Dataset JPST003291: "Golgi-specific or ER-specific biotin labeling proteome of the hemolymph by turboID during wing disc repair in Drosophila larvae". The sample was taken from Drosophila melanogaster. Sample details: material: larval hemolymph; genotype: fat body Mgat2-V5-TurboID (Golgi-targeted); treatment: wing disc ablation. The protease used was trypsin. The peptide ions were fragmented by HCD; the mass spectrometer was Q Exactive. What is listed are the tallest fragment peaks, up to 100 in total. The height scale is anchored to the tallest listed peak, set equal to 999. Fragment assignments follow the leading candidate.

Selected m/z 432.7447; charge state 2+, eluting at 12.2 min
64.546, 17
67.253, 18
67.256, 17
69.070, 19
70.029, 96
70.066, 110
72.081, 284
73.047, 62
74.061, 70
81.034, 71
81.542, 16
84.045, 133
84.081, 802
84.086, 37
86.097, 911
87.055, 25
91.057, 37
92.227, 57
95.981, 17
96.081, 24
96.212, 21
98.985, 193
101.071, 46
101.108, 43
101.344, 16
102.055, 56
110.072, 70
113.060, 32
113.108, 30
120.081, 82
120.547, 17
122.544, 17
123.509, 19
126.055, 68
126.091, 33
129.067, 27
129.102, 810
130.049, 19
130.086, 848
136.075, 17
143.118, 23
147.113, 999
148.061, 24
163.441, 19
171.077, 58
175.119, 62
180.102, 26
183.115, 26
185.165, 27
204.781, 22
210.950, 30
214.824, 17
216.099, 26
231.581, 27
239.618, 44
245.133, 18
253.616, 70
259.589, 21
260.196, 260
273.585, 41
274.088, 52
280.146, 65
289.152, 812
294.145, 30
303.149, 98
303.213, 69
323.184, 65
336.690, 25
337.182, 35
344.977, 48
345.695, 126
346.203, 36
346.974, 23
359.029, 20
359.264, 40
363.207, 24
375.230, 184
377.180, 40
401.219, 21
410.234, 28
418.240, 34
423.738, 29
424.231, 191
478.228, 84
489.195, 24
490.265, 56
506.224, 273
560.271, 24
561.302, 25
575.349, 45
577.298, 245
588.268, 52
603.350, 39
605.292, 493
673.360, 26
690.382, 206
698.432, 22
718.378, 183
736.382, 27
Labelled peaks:
ion	m/z
immonium T	74.061
immonium K-NH3	84.081
immonium L/I	86.097
a(1)	101.108
y(1)-H2O	129.102
y(1)-NH3	130.086
y(1)	147.113
y(2)	260.196
b(5)-H2O^2	294.145
b(5)^2	303.149
y(3)	375.230
parent-H2O^2	423.738
parent-NH3^2	424.231
b(4)	490.265
a(5)	577.298
b(5)-NH3	588.268
b(5)	605.292
a(6)	690.382
b(6)	718.378
y(6)	736.382
Peptide call: KLTM(ox)DLK (0.30) / another sequence or form (0.70)
Precursor neutral mass: 863.475 Da